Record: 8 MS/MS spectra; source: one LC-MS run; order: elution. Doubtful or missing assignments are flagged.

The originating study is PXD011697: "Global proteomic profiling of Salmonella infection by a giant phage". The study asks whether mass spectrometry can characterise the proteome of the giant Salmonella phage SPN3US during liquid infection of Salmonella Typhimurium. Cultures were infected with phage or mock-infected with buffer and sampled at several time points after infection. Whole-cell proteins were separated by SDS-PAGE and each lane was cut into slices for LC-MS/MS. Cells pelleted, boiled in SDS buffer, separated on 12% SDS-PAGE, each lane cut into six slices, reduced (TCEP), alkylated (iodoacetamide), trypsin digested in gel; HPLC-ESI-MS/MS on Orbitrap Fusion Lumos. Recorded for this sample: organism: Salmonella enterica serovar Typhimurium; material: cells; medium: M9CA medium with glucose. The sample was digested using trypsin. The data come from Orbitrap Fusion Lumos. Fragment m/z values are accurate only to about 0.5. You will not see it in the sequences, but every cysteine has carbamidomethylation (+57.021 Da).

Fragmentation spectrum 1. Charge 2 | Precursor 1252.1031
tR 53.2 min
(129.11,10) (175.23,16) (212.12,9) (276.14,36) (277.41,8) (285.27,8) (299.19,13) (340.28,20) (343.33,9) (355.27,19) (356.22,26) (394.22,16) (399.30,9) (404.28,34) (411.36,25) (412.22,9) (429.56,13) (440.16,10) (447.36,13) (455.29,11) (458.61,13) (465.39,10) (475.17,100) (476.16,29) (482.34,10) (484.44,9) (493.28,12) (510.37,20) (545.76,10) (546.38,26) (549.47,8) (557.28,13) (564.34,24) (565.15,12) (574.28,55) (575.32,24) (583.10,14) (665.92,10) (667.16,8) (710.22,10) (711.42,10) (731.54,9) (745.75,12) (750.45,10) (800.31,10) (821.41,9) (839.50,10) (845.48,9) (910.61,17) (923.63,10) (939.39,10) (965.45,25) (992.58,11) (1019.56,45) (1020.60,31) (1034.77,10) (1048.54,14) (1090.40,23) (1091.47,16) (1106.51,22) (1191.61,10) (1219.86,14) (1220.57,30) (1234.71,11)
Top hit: M[Oxidation]QQAVPEKELLEAPTAGEGATCR via the M+1 peak (0.99)
Assigned peaks: {"175.23": "y(1)", "276.14": "b(2)", "404.28": "b(3)", "447.36": "a(4)", "475.17": "b(4)", "476.16": "b(4) isotope", "557.28": "b(5)-17", "564.34": "y(5)", "574.28": "b(5)", "575.32": "b(5) isotope", "750.45": "y(7)", "800.31": "b(7)", "821.41": "y(8)", "910.61": "b(8)-18", "1019.56": "y(10)", "1020.60": "y(10) isotope"}

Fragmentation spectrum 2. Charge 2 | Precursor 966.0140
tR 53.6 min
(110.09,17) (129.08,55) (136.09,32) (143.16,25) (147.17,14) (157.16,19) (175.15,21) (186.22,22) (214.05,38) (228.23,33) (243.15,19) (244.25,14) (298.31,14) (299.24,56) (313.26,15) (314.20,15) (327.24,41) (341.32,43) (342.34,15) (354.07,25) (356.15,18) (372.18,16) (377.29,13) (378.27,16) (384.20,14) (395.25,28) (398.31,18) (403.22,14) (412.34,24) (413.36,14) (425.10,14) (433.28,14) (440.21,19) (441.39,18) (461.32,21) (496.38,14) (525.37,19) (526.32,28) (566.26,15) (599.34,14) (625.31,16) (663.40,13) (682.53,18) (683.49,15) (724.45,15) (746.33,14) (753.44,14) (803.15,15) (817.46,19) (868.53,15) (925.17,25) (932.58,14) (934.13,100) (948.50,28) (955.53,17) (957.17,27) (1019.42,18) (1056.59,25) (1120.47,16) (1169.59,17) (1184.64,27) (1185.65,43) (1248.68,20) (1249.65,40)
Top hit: VGGLLGGKPGVSVFHM[Oxidation]GSSK via the M+1 peak (0.75)
Assigned peaks: {"110.09": "H immonium", "129.08": "a(2)", "147.17": "y(1)", "157.16": "b(2)", "186.22": "a(3)", "214.05": "b(3)", "299.24": "a(4)", "327.24": "b(4)", "378.27": "y(4)", "412.34": "a(5)", "440.21": "b(5)", "525.37": "y(5)", "526.32": "a(7)", "682.53": "b(8)", "1248.68": "y(12)"}

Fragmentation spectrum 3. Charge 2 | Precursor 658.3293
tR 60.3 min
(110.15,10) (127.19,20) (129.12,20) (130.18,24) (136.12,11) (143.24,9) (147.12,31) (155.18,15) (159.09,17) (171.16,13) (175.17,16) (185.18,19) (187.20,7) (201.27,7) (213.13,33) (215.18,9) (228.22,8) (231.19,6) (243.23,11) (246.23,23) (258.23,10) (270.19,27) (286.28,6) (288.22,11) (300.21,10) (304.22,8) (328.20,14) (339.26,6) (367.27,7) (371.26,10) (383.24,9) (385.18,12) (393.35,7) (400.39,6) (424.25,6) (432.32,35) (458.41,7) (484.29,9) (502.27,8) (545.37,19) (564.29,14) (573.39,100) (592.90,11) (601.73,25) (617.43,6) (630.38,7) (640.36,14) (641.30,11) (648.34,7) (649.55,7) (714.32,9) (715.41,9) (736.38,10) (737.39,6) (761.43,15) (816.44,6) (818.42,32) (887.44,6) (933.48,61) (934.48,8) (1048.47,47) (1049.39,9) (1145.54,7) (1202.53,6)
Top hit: LGPDN[Deamidated]GSEIWVK (0.99)
Assigned peaks: {"129.12": "y(1)-18", "130.18": "y(1)-17", "143.24": "a(2)", "147.12": "y(1)", "159.09": "W immonium", "171.16": "b(2)", "228.22": "y(2)-18", "246.23": "y(2)", "383.24": "b(4)", "432.32": "y(3)", "458.41": "y(8)-18^2", "545.37": "y(4)", "564.29": "y(10)-18^2", "573.39": "y(10)^2", "592.90": "y(11)-18^2", "601.73": "y(11)^2", "649.55": "parent-18^2", "761.43": "y(6)", "818.42": "y(7)", "933.48": "y(8)", "934.48": "y(8) isotope", "1048.47": "y(9)", "1049.39": "y(9) isotope", "1145.54": "y(10)", "1202.53": "y(11)"}

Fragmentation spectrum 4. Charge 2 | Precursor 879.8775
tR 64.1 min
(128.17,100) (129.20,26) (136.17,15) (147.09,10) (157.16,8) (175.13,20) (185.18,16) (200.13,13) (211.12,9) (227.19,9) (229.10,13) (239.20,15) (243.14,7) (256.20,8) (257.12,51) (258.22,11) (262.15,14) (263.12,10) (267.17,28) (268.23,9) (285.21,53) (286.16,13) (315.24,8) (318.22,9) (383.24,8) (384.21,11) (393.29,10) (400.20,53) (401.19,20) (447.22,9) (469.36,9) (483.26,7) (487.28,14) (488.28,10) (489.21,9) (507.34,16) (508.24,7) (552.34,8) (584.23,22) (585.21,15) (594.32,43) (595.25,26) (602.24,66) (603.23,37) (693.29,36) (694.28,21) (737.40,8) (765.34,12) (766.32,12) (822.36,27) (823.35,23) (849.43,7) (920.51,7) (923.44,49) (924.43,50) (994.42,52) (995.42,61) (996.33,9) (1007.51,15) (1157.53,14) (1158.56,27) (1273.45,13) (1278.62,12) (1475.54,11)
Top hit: [Acetyl]-IEDSDYATEVSNMSR (0.85)
Assigned peaks: {"128.17": "a(1)", "136.17": "Y immonium", "157.16": "y(1)-18", "175.13": "y(1)", "257.12": "a(2)", "262.15": "y(2)", "267.17": "b(2)-18", "285.21": "b(2)", "393.29": "y(3)", "400.20": "b(3)", "401.19": "b(3) isotope", "487.28": "b(4)", "507.34": "y(4)", "508.24": "y(4) isotope", "584.23": "b(5)-18", "594.32": "y(5)", "602.24": "b(5)", "693.29": "y(6)", "694.28": "y(6) isotope", "737.40": "a(6)", "765.34": "b(6)", "822.36": "y(7)", "923.44": "y(8)", "994.42": "y(9)", "1157.53": "y(10)"}

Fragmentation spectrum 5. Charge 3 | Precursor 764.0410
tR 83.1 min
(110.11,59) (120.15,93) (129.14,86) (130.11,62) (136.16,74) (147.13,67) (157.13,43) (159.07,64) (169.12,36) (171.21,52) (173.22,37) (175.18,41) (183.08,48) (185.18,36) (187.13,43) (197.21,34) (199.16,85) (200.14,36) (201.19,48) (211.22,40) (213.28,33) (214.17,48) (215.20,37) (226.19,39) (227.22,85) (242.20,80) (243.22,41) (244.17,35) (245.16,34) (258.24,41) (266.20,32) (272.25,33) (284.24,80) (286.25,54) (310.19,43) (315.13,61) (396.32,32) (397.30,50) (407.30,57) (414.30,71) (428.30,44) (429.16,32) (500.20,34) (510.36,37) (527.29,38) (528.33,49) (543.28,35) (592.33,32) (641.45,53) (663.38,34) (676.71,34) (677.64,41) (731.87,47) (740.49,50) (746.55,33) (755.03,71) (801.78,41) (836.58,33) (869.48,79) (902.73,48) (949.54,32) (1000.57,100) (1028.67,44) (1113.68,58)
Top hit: GTTPETTVFTSSEHFFLPYK via the M+1 peak (0.60)
Assigned peaks: {"110.11": "H immonium", "120.15": "F immonium", "129.14": "y(1)-18", "136.16": "Y immonium", "147.13": "y(1)", "159.07": "b(2)", "310.19": "y(2)", "407.30": "y(3)", "801.78": "y(13)^2", "902.73": "y(15)^2"}

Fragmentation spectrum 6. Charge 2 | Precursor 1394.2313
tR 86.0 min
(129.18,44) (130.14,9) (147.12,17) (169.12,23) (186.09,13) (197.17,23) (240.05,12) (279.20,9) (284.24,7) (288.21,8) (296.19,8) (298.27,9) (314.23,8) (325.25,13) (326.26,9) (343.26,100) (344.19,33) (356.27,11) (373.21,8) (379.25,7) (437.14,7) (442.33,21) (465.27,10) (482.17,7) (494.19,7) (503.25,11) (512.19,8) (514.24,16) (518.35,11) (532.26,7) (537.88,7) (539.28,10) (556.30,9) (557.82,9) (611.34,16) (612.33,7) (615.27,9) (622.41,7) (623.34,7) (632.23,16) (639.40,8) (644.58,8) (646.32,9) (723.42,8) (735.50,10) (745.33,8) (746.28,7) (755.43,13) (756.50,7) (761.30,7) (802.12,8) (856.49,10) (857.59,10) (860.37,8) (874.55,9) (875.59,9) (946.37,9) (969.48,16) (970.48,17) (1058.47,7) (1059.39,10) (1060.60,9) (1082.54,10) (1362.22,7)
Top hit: GQKPAEGYNIQQM[Oxidation]LEILTAQNVPVK via the M+2 peak (0.90); else GQKPAEGYN[Deamidated]IQQM[Oxidation]LEILTAQNVPVK via the M+1 peak (0.05)
Either deamidation, or the instrument picked a heavier isotope.
Assigned peaks under the best match: {"129.18": "y(1)-18", "147.12": "y(1)", "169.12": "b(2)-17", "186.09": "b(2)", "296.19": "b(3)-18", "314.23": "b(3)", "325.25": "y(3)-18", "343.26": "y(3)", "442.33": "y(4)", "465.27": "b(5)-17", "482.17": "b(5)", "539.28": "y(5)-17", "556.30": "y(5)", "611.34": "b(6)", "612.33": "b(6) isotope", "755.43": "y(7)", "756.50": "y(7) isotope", "856.49": "y(8)", "969.48": "y(9)", "1058.47": "b(10)", "1082.54": "y(10)"}

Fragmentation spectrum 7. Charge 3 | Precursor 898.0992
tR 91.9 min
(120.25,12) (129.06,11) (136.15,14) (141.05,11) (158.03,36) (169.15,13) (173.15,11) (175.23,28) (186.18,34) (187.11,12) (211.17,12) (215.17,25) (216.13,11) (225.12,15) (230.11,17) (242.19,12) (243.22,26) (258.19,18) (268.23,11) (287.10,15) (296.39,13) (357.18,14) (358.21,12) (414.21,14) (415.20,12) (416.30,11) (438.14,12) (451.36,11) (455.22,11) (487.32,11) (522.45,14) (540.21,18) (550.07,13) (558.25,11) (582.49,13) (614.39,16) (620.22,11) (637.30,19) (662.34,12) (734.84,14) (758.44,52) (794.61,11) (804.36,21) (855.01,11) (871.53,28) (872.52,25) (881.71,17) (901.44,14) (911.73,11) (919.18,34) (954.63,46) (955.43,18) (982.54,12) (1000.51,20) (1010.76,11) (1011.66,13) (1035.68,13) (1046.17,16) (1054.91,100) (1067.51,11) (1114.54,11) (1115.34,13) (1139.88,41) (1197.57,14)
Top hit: NANDGISIAQTTEGALNEINNNLQR plus a sodium ion in place of a proton (+21.982 Da), site not determined (0.90)
Assigned peaks: {"158.03": "a(2)", "169.15": "b(2)-17", "175.23": "y(1)", "186.18": "b(2)", "416.30": "y(3)", "455.22": "b(5)-17", "614.39": "y(10)^2", "758.44": "y(6)", "804.36": "y(14)^2", "855.01": "y(15)^2", "871.53": "y(7)", "911.73": "b(18)^2", "919.18": "y(16)^2", "954.63": "y(17)^2", "982.54": "y(8)-18", "1000.51": "y(8)", "1054.91": "y(19)^2", "1067.51": "b(11)-18", "1114.54": "y(9)", "1139.88": "y(21)^2"}

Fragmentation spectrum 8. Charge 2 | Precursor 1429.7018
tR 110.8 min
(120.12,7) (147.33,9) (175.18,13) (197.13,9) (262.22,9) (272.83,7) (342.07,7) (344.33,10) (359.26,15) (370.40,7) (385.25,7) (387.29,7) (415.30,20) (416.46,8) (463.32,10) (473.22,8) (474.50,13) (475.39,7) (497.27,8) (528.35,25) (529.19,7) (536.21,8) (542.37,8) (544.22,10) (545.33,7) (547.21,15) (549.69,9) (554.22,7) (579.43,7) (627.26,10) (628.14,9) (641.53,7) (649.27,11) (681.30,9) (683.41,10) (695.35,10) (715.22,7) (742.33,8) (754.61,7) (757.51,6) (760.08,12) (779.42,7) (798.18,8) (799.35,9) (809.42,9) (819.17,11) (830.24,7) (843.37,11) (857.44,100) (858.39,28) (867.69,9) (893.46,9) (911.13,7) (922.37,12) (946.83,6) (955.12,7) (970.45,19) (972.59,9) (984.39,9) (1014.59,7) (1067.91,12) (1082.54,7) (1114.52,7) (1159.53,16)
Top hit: PVFAIVDTNSDPDGVDFVIPGNDDAIR (0.90)
Assigned peaks: {"120.12": "F immonium", "175.18": "y(1)", "197.13": "b(2)", "344.33": "b(3)", "359.26": "y(3)", "387.29": "a(4)", "415.30": "b(4)", "474.50": "y(4)", "528.35": "b(5)", "529.19": "b(5) isotope", "627.26": "b(6)", "742.33": "b(7) or y(7)-18", "843.37": "b(8)", "857.44": "y(8)", "858.39": "y(8) isotope", "970.45": "y(9)", "1159.53": "b(11)"}